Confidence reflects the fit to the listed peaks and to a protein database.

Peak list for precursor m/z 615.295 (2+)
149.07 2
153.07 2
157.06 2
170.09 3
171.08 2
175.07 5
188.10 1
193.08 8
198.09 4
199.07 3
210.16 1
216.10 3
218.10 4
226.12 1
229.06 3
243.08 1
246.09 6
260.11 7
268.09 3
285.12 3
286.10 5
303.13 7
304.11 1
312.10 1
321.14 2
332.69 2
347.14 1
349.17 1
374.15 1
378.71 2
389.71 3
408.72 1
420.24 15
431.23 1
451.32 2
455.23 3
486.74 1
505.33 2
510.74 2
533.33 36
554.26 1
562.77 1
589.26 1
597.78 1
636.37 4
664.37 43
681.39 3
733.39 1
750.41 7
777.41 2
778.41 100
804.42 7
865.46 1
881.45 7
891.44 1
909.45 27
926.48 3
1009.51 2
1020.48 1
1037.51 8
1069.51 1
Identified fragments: 193.08 (y_2+), 321.14 (y_3+), 420.24 (b_1+), 533.33 (b_2+), 664.37 (b_3+), 778.41 (b_4+), 909.45 (b_5+), 1037.51 (b_6+), 175.07 (y_2-H2O+), 303.13 (y_3-H2O+), 304.11 (y_3-NH3+), 891.44 (b_5-H2O+), 1020.48 (b_6-NH3+), 505.33 (a_2+), 636.37 (a_3+), 750.41 (a_4+), 881.45 (a_5+), 1009.51 (a_6+), 188.10 (internal QS-CO), 198.09 (internal QS-H2O), 216.10 (internal QS), 218.10 (internal MN-CO), 246.09 (internal MN), 260.11 (internal MQ), 347.14 (internal MQS), 374.15 (internal NMQ)
Assignment: (+304.21)-DLMNMQSS [near certain]
Modified residues: a TMTpro tag on the N-terminus
Explained intensity: 80%
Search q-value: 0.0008
Species: Mus musculus
Observed mass: 1228.575 Da
Termini: one end was not made by the enzyme

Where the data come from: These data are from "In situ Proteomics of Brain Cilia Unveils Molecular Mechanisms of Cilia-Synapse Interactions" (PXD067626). The sample was prepared from Mus musculus. Recorded for this sample: extract: streptavidin-enriched biotinylated proteins; fraction: fraction 4. The proteins had been digested by trypsin. Precursor fragmentation: HCD.